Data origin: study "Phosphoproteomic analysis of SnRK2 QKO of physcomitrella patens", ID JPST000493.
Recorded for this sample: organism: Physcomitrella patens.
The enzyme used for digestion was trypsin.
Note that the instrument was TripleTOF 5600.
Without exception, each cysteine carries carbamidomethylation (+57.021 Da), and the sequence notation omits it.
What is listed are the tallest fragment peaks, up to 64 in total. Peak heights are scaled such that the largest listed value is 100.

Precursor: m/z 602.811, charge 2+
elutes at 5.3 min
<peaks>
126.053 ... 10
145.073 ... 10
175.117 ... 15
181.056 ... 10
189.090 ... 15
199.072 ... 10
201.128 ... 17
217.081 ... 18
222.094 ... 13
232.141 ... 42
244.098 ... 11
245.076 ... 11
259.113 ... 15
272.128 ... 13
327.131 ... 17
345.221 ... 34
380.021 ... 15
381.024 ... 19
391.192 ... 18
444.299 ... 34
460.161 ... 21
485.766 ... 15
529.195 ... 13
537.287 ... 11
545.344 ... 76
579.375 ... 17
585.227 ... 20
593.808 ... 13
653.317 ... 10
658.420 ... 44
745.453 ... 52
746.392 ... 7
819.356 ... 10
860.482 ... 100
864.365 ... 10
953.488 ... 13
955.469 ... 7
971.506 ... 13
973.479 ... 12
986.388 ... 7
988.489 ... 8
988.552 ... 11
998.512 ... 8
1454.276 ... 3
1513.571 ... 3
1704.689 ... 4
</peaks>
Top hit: DTQDSLTVIGR
Posterior probability: 99%
Elemental formula: C49H85N15O20
Monoisotopic mass: 1203.6095 Da
Backbone bonds with an ion: 9 of 10
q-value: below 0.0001
Stretches of unproven order: D1-T2
Annotated peaks: y8 (860.482); y5 (545.344); y7 (745.453); y6 (658.420); y2 (232.141); y4 (444.299); y3 (345.221); b4 (460.161); b2 (217.081); b3-H2O (327.131); y1 (175.117); a2 (189.090); y9-H2O 2+ (485.766); b5-H2O (529.195); prec-H2O 2+ (593.808); y9-NH3 (971.506); b9 (973.479); y9 (988.552); b2-H2O (199.072); b9-H2O (955.469)